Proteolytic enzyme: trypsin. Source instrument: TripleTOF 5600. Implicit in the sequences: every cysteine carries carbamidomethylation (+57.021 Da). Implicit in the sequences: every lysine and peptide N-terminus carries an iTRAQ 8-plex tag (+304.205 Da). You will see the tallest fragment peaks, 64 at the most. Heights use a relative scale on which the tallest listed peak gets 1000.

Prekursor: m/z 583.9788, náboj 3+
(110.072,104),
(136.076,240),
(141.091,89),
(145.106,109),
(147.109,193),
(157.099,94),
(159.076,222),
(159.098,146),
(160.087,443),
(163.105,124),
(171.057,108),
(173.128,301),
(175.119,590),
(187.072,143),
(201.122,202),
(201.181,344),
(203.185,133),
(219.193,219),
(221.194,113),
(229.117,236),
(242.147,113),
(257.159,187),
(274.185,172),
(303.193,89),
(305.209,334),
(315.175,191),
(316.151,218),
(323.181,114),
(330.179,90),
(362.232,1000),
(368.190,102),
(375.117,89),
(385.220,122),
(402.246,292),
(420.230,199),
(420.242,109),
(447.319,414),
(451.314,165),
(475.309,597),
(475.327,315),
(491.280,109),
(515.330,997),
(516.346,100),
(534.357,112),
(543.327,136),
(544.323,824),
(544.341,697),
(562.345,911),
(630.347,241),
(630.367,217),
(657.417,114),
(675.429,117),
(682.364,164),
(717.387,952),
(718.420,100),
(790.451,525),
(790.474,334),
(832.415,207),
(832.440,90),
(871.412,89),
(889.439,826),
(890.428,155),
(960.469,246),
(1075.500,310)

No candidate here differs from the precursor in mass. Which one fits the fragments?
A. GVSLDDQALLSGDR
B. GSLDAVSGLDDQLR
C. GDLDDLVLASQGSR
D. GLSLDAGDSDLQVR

(D)
Matching b and y ions: 2 for A, 3 for B, 3 for C and 14 for D.

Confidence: near certain
Peak labels:
* 175.12 = y1 +R
* 274.19 = y2 +V
* 402.25 = y3 +Q
* 515.33 = y4 +L
* 630.35 = y5 +D
* 717.39 = y6 +S
* 832.42 = y7 +D
* 889.44 = y8 +G
* 960.47 = y9 +A
* 1075.50 = y10 +D
* 362.23 = b1 +G
* 562.35 = b3 +LS
* 675.43 = b4 +L
* 790.45 = b5 +D
* 257.16 = y2-NH3
* 385.22 = y3-NH3
* 871.41 = y8-H2O
* 544.34 = b3-H2O
* 657.42 = b4-H2O
* 447.32 = a2
* 534.36 = a3
* 159.08 = internal DA-CO
* 173.13 = internal LS-CO
* 187.07 = internal DA
* 201.12 = internal LS
* 229.12 = internal LD
* 242.15 = internal LQ
* 316.15 = internal SLD
* 305.21 = whole tag